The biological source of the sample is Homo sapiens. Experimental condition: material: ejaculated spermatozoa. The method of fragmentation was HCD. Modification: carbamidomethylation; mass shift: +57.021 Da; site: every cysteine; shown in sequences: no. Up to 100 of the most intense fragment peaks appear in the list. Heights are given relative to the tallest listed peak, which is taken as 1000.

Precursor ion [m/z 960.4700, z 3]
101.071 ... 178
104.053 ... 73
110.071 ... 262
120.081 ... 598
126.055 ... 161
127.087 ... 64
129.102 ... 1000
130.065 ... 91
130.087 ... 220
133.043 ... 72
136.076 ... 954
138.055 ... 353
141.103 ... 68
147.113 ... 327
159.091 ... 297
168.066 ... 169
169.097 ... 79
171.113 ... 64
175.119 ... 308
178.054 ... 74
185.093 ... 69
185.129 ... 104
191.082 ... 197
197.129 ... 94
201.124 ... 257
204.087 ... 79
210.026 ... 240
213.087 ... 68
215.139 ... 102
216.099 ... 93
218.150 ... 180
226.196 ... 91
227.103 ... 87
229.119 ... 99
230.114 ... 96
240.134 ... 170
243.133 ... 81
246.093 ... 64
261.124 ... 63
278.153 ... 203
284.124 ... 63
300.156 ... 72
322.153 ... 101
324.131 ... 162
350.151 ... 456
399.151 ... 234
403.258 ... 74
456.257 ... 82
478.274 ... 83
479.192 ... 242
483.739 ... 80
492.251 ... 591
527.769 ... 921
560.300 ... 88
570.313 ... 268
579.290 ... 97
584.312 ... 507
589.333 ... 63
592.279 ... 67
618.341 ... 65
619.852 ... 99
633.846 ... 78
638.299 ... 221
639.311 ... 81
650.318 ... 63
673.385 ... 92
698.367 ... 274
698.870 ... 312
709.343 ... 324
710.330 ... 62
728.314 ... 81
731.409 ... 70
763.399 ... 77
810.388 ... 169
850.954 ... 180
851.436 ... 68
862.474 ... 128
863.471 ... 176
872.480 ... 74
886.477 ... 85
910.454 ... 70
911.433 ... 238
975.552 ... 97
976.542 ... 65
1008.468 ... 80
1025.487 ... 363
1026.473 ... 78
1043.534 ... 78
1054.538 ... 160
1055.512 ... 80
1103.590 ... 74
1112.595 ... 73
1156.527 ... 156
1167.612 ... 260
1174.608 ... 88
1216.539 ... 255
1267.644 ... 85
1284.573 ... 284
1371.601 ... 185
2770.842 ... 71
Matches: {"KFEALAAHDALVELSGAMNTTACSLMK": 0.90}
PTMs: only the fixed ones; Chemical formula: C123H203N33O40S3; Monoisotopic mass: 2878.4027 Da; Mass error: -5.1 ppm; Share of listed intensity explained: 46%; Protein's organism: Homo sapiens; Observed mass: 2878.388 Da; Order taken from the database: K1-L5, H8-D9, G16-N19, S24-L25
What each peak is:
104.053	immonium M
110.071	immonium H
120.081	immonium F
129.102	y1-H2O
130.087	y1-NH3
133.043	immonium C(cam)
147.113	y1
216.099	internal-SGA
230.114	b4-NH3++
261.124	y2-NH3
278.153	y2
300.156	internal-DAL
324.131	internal-AHD
478.274	y4
483.739	b9-NH3++
492.251	b9++
527.769	b10++
584.312	b11++
589.333	b5
633.846	b12++
638.299	y5
698.367	b13++
698.870	b13++ 13C
709.343	y6
731.409	b7
810.388	y7
851.436	b8-NH3
911.433	y8
1054.538	b10
1167.612	b11
1284.573	y12
1371.601	y13